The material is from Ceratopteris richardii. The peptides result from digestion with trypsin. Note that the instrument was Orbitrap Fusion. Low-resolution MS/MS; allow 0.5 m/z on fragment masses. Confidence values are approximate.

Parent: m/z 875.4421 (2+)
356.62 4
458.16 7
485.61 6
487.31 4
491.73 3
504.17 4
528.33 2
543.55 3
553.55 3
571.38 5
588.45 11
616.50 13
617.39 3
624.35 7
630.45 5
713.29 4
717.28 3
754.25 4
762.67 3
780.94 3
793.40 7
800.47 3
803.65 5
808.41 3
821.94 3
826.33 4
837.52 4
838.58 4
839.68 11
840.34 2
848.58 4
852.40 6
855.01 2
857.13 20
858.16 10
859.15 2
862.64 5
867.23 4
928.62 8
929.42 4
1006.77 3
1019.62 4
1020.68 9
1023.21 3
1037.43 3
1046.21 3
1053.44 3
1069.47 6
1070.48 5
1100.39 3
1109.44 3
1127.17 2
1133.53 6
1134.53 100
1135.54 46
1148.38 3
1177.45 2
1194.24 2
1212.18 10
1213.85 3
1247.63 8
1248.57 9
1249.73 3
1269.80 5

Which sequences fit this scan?
1) LELFLPEDYPM(+15.99)AAPK	99%

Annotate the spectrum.
630.45	y6
793.40	y7
1037.43	y9
1134.53	y10
1247.63	y11
624.35	y11^2+
616.50	b5
588.45	a5
617.39	b5 iso1
1135.54	y10 iso1

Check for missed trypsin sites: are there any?
No missed sites.